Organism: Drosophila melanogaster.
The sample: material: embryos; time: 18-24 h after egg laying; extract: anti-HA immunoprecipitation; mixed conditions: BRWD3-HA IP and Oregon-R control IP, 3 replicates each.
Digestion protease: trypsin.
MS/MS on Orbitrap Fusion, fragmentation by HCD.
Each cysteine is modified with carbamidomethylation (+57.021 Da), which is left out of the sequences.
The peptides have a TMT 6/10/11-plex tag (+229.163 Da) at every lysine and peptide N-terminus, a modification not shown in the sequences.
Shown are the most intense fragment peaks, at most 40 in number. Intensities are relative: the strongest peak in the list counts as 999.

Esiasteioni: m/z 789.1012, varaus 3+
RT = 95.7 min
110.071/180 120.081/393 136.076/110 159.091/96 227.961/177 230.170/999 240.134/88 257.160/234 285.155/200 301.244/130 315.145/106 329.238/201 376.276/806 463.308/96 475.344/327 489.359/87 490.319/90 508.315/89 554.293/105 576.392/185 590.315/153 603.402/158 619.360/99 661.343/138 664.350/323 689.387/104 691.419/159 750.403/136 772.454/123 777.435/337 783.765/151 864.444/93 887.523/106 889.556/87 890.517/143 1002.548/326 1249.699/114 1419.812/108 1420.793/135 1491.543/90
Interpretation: TGFELLNQQLEIMENK
Reliability: fairly high
Chemical formula: C99[13C]8H175N23[15N]2O32S
Calculated mass: 2364.2765 Da
Intensity explained: 43%
Order not fixed by the main ion series: T1-E4, N7-I12
Labelled peaks: 120.081 is imm. F; 230.170 is cleaved tag; 376.276 is y1; 490.319 is y2; 619.360 is y3; 664.350 is b4; 750.403 is y4; 777.435 is b5; 890.517 is b6